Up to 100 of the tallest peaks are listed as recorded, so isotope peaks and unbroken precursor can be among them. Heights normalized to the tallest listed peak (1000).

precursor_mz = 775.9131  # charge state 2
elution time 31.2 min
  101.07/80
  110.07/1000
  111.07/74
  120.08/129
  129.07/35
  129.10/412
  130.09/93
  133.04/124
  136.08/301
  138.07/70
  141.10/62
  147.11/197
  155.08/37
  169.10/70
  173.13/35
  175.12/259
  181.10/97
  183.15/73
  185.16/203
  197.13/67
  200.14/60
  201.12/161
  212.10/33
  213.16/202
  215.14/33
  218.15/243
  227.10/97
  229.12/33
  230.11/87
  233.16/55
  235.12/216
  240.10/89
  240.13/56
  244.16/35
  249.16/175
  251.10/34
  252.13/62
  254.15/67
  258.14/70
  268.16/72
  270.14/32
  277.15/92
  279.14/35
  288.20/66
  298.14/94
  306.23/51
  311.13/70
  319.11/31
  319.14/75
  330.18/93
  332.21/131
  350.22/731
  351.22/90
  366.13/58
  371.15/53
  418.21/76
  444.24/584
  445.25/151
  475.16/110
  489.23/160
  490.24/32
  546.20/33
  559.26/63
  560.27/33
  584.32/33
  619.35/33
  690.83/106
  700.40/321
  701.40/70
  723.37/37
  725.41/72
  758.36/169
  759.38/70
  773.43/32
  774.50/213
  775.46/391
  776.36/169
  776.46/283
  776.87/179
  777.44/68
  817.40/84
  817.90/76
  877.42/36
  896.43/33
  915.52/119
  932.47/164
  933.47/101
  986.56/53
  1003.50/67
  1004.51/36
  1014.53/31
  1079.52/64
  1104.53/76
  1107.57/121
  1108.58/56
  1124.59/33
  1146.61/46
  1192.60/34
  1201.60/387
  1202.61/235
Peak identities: 147.11 [y1], 218.15 [y2], 444.24 [y4], 559.26 [y5], 418.21 [y7^2], 932.47 [y8], 1003.50 [y9], 1201.60 [y11], 213.16 [b2], 350.22 [b3], 619.35 [b6], 1107.57 [b10], 129.10 [y1-H2O], 130.09 [y1-NH3], 200.14 [y2-H2O], 201.12 [y2-NH3], 817.40 [y7-H2O], 332.21 [b3-H2O], 185.16 [a2], 141.10 [int(AP-CO)], 169.10 [int(AP)], 227.10 [int(PE)], 235.12 [int(HP)], 249.16 [int(LY-CO)], 252.13 [int(PTA-H2O)], 270.14 [int(PTA)], 277.15 [int(LY)], 298.14 [int(PEA)], 489.23 [int(PLYD)], 110.07 [H immonium], 136.08 [Y immonium], 111.07 [H immonium iso1], 351.22 [b3 iso1], 445.25 [y4 iso1], 490.24 [int(PLYD) iso1], 560.27 [y5 iso1], 1004.51 [y9 iso1], 1108.58 [b10 iso1], 1202.61 [y11 iso1]
Peptide matches:
* VLHPTAPLYDPEAK, 0.99
Modified residues: none | Mass error: -1.5 ppm | Share of listed intensity explained: 57% | From protein: Mitochondrial Rho GTPase 2 (RHOT2, Q8IXI1) | Protein positions: 166-179 | Species: Homo sapiens

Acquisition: The origin of the sample is Homo sapiens. The sample: run type: fraction series; strain: MHCC97H; material: cells; health: hepatocellular carcinoma; method: Q Exactive, data-dependent LC-MS/MS. The technique used to fragment the peptides was HCD.